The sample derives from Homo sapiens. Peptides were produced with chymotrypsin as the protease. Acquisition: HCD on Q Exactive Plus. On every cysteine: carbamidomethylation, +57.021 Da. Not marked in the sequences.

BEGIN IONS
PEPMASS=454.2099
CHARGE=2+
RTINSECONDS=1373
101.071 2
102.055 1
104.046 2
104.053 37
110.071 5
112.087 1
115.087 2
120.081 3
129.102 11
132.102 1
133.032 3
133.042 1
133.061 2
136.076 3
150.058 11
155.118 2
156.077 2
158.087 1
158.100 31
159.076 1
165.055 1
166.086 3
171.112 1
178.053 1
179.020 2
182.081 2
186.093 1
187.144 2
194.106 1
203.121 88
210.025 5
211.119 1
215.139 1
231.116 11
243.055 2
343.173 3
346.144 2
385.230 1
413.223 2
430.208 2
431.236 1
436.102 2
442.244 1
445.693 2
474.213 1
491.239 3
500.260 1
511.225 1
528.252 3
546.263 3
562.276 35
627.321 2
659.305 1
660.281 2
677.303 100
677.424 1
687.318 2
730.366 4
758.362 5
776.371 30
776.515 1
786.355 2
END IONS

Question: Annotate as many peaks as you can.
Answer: 150.058 is y1 +M, 491.239 is y5, 562.276 is y6 +A, 677.303 is y7 +D, 776.371 is y8 +V, 231.116 is b2 +MV, 346.144 is b3 +D, 687.318 is b7, 758.362 is b8 +A, 474.213 is y5-17, 660.281 is y7-17, 203.121 is a2, 730.366 is a8, 445.693 is precursor-17(2+), 343.173 is internal-DAR, 442.244 is internal-VDAR, 104.053 is immonium M, 112.087 is immonium R-17

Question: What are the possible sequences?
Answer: MVDARGGAM - 0.99